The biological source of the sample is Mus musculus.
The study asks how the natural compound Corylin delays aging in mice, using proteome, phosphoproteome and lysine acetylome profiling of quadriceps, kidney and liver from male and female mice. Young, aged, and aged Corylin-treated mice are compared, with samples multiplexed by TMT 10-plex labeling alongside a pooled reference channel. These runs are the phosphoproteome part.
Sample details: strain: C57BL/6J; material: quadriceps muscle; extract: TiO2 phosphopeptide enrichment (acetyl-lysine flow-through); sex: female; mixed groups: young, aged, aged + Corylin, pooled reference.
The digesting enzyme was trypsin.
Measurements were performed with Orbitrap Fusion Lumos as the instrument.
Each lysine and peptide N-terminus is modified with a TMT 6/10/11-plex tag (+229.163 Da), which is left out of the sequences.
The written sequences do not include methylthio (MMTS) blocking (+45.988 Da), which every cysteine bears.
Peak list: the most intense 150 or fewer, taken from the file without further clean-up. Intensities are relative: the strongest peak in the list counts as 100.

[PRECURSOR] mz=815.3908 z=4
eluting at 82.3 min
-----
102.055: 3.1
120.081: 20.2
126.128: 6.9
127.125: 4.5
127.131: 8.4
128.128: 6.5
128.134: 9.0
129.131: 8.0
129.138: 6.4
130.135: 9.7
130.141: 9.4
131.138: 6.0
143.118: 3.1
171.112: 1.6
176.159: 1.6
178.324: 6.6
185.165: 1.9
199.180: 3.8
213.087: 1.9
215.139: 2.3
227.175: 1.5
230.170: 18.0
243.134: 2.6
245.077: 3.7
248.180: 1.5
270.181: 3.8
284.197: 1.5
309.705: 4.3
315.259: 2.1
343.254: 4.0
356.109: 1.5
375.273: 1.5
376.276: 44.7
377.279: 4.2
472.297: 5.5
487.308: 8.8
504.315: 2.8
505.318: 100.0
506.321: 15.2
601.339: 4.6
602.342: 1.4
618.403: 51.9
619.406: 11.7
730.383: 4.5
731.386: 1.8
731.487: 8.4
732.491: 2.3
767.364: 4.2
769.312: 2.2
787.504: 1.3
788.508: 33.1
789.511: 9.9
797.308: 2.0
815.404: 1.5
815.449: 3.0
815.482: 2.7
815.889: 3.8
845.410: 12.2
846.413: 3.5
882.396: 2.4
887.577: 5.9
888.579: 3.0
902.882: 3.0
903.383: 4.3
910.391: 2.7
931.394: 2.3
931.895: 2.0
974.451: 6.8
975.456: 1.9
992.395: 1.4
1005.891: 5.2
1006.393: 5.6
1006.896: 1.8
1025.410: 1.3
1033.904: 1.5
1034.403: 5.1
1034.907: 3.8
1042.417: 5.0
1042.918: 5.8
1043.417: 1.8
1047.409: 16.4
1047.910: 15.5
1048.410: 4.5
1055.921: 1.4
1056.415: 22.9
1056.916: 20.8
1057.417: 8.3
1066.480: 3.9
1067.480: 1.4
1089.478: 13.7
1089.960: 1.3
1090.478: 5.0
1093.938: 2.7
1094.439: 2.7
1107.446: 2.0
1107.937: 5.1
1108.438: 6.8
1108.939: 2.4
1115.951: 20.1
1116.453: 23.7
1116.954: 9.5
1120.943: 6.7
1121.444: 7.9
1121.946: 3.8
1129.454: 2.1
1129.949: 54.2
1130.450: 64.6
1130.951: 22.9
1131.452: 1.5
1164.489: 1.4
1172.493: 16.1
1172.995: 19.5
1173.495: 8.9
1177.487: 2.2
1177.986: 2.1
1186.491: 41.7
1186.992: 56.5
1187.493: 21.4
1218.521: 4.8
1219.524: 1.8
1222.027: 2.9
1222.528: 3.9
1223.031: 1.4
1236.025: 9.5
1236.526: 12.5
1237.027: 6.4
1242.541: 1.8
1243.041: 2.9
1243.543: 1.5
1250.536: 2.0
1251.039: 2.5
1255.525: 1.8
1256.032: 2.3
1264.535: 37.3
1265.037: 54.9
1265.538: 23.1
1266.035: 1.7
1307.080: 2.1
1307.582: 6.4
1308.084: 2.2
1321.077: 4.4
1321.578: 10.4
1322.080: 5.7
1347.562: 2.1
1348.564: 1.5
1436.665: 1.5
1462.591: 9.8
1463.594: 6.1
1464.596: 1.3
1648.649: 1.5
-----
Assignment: LEEEDEDEEDGERGCTFLVGLIQ[+0.9840]K
Certainty: 0.99
Other candidates: none
Mods: deamidation on Q23
Matched intensity: 83%
Backbone bonds with an ion: 22 of 23
Precursor neutral mass: 3257.534 Da
Assignments: 102.055 [immonium E]; 120.081 [immonium F]; 126.128 [reporter]; 127.125 [reporter]; 127.131 [reporter]; 128.128 [reporter]; 128.134 [reporter]; 129.131 [reporter]; 129.138 [reporter]; 130.135 [reporter]; 130.141 [reporter]; 131.138 [reporter]; 143.118 [internal GL-CO]; 171.112 [internal GL]; 199.180 [internal LI-CO]; 215.139 [internal IQ[+0.9840]-CO]; 227.175 [internal LI]; 230.170 [intact tag]; 243.134 [internal IQ[+0.9840]]; 245.077 [internal ED]; 270.181 [internal LVG]; 284.197 [internal GLI]; 309.705 [y3++]; 315.259 [a1]; 343.254 [b1]; 376.276 [y1]; 377.279 [y1 isotope]; 472.297 [b2]; 487.308 [y2-H2O]; 505.318 [y2]; 506.321 [y2 isotope]; 601.339 [b3]; 602.342 [b3 isotope]; 618.403 [y3]; 619.406 [y3 isotope]; 730.383 [b4]; 731.386 [b4 isotope]; 731.487 [y4]; 732.491 [y4 isotope]; 788.508 [y5]; 789.511 [y5 isotope]; 845.410 [b5]; 846.413 [b5 isotope]; 887.577 [y6]; 888.579 [y6 isotope]; 902.882 [b13++]; 903.383 [b13++ isotope]; 931.394 [b14++]; 931.895 [b14++ isotope]; 974.451 [b6]; 975.456 [b6 isotope]; 1005.891 [b15++]; 1006.393 [b15++ isotope]; 1006.896 [b15++ 2nd isotope]; 1047.409 [b16-H2O++]; 1047.910 [b16-H2O++ isotope]; 1048.410 [b16-H2O++ 2nd isotope]; 1056.415 [b16++]; 1056.916 [b16++ isotope]; 1057.417 [b16++ 2nd isotope]; 1089.478 [b7]; 1090.478 [b7 isotope]; 1120.943 [b17-H2O++]; 1121.444 [b17-H2O++ isotope]; 1121.946 [b17-H2O++ 2nd isotope]; 1129.949 [b17++]; 1130.450 [b17++ isotope]; 1130.951 [b17++ 2nd isotope]; 1131.452 [b17++ 3rd isotope]; 1177.487 [b18-H2O++]; 1177.986 [b18-H2O++ isotope]; 1186.491 [b18++]; 1186.992 [b18++ isotope]; 1187.493 [b18++ 2nd isotope]; 1218.521 [b8]; 1219.524 [b8 isotope]; 1236.025 [b19++]; 1236.526 [b19++ isotope]; 1237.027 [b19++ 2nd isotope]; 1255.525 [b20-H2O++]; 1256.032 [b20-H2O++ isotope]; 1264.535 [b20++]; 1265.037 [b20++ isotope]; 1265.538 [b20++ 2nd isotope]; 1266.035 [b20++ 3rd isotope]; 1321.077 [b21++]; 1321.578 [b21++ isotope]; 1322.080 [b21++ 2nd isotope]; 1347.562 [b9]; 1348.564 [b9 isotope]; 1462.591 [b10]; 1463.594 [b10 isotope]; 1464.596 [b10 2nd isotope]; 1648.649 [b12]